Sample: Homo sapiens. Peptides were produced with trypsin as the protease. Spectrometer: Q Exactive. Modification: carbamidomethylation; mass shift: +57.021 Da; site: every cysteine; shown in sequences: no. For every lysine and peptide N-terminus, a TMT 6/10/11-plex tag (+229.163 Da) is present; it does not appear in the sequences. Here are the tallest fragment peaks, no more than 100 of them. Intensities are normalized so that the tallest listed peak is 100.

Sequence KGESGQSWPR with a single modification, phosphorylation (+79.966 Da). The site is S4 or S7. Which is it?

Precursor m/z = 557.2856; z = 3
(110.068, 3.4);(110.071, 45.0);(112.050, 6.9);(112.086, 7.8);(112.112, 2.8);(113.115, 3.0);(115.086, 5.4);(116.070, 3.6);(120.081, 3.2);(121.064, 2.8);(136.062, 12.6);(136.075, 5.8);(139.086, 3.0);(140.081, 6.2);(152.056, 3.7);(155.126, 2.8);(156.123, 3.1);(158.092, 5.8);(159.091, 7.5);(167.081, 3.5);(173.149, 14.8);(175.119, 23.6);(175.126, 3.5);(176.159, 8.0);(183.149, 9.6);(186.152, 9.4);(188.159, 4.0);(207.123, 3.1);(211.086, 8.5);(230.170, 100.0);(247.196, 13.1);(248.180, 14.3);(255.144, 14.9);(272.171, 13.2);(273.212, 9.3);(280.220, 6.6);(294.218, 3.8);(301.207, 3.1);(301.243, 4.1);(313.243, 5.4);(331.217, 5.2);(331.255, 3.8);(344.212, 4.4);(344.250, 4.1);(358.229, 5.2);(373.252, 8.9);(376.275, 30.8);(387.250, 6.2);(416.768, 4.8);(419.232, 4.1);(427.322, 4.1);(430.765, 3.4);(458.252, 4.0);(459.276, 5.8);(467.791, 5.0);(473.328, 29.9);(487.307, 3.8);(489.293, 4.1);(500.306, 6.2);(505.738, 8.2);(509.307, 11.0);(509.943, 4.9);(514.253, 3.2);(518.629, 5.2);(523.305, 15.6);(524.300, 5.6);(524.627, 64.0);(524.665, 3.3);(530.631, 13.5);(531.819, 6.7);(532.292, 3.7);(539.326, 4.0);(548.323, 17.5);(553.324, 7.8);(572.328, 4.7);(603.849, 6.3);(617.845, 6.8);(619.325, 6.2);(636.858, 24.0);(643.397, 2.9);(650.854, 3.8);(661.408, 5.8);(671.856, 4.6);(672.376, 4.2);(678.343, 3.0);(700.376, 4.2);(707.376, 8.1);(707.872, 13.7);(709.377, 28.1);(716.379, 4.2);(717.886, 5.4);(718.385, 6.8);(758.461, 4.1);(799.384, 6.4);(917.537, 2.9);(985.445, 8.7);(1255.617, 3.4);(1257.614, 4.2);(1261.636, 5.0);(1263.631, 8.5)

Modification at S7 explains b4²⁺ at 430.765, b5²⁺ at 459.276 and b6²⁺ at 523.305; modification at S4 does not. Position of the modification: S7. Written out: KGESGQS[Phospho]WPR.

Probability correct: 99%
Assigned peaks:
- imm R-NH3, 112.086
- y1-NH3, 158.092
- imm W, 159.091
- y1, 175.119
- intact tag, 230.170
- y2-NH3, 255.144
- y2, 272.171
- b1²⁺, 294.218
- b3²⁺, 387.250
- b4²⁺, 430.765
- y3, 458.252
- b5²⁺, 459.276
- b6²⁺, 523.305
- prec-H3PO4³⁺, 524.627
- b8-H3PO4²⁺, 650.854
- y7-H3PO4, 799.384
- b5, 917.537
- y9-H3PO4, 985.445